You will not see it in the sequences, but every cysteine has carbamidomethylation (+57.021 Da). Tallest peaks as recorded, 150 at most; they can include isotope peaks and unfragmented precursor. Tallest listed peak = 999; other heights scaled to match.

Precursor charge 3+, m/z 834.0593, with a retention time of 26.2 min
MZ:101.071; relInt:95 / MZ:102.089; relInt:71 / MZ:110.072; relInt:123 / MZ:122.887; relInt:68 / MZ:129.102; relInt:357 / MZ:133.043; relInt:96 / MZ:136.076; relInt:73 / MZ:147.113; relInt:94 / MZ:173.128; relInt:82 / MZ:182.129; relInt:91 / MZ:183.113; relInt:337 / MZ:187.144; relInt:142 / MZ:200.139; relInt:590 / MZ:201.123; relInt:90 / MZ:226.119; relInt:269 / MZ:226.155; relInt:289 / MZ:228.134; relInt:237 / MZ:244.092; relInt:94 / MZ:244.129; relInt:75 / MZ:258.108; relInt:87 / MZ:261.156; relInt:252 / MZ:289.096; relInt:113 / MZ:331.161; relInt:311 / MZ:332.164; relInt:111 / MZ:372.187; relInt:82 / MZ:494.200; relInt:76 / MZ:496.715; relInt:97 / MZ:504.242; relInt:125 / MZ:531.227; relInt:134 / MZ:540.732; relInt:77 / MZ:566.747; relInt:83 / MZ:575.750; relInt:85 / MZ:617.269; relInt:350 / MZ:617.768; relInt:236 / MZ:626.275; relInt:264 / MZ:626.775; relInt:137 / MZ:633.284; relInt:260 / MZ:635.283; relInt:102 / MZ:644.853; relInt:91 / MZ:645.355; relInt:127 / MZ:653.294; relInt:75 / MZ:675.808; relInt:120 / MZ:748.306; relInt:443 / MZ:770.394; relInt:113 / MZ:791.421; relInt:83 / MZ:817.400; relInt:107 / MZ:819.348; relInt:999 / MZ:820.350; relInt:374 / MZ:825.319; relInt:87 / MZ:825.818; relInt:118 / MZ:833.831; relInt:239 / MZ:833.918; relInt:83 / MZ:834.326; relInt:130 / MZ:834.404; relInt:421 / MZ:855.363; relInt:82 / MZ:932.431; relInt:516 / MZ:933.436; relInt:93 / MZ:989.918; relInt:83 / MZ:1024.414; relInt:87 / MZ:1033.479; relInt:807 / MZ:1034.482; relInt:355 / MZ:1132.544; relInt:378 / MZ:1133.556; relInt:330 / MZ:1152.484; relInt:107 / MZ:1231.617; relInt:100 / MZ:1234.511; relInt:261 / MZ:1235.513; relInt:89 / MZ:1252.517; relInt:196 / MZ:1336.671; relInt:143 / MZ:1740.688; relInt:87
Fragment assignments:
ion	m/z
y1 +K	147.11
y2 +N	261.16
y4 +NE	504.24
y5 +E	633.28
y6 +D	748.31
y7 +A	819.35
y8 +I	932.43
y9 +T	1033.48
y10 +V	1132.54
y11 +V	1231.62
b2 +QV	228.13
b11^2+	635.28
y1-H2O	129.10
y2-NH3	244.13
y3-H2O	372.19
b7-H2O	855.36
b8-H2O^2+	496.72
b10-H2O^2+	575.75
b11-NH3	1252.52
b11-H2O^2+	626.28
b12-H2O^2+	675.81
a1	101.07
a2	200.14
int. TV-CO	173.13
int. TV-H2O	183.11
int. TV	201.12
int. EN	244.09
int. QE	258.11
int. CQ	289.10
imm. H	110.07
imm. C(cam)	133.04
b11-H2O^2+ isotope	626.78
y7 isotope	820.35
y8 isotope	933.44
y9 isotope	1034.48
y10 isotope	1133.56
Assignment: QVCQELDHSATVVTIADENENK, probability 99%
PTMs: only the fixed ones | Monoisotopic mass: 2499.1547 Da | Mass error: +0.5 ppm | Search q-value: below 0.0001 | Organism: Mus musculus

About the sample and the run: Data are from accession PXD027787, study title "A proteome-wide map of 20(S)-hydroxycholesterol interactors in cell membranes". Organism(s): Mus musculus. Recorded for this sample: strain: NIH3T3; material: cell lysate; extract: biotinylated 20(S)-hydroxycholesterol probe pulldown. Digested with trypsin. Precursors were fragmented using HCD.